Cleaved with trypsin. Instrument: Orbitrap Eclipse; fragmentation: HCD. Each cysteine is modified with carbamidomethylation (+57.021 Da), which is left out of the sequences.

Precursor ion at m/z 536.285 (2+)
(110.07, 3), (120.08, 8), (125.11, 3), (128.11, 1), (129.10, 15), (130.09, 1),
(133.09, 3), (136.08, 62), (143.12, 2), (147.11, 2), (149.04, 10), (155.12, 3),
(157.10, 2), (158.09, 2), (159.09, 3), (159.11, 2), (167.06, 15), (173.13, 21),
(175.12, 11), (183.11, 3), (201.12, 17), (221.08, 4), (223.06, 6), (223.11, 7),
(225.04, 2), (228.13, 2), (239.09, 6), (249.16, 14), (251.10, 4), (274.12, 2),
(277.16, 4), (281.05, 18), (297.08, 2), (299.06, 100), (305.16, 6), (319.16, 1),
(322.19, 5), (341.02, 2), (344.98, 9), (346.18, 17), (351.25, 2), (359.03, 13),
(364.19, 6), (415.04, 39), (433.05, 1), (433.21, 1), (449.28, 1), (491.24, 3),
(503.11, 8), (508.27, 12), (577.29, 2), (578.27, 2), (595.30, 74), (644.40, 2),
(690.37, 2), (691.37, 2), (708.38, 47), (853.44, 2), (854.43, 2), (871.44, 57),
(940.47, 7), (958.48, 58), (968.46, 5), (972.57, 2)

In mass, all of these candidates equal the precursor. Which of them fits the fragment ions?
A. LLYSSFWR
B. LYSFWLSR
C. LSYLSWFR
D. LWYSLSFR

Answer: C
Matched b and y ion counts: 4 for A, 5 for B, 9 for C and 3 for D.

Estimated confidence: 99%
Marked peaks:
| m/z | ion |
|---|---|
| 120.08 | Imm-F |
| 136.08 | Imm-Y |
| 158.09 | y1-NH3 |
| 159.09 | Imm-W |
| 173.13 | a2 |
| 175.12 | y1 |
| 183.11 | b2-H2O |
| 201.12 | b2 |
| 223.11 | internal-SY-CO |
| 249.16 | internal-YL-CO |
| 251.10 | internal-SY |
| 274.12 | internal-SW |
| 277.16 | internal-YL |
| 305.16 | y2-NH3 |
| 322.19 | y2 |
| 346.18 | b3-H2O |
| 364.19 | b3 |
| 491.24 | y3-NH3 |
| 508.27 | y3 |
| 577.29 | y4-H2O |
| 578.27 | y4-NH3 |
| 595.30 | y4 |
| 690.37 | y5-H2O |
| 708.38 | y5 |
| 853.44 | y6-H2O |
| 854.43 | y6-NH3 |
| 871.44 | y6 |
| 940.47 | y7-H2O |
| 958.48 | y7 |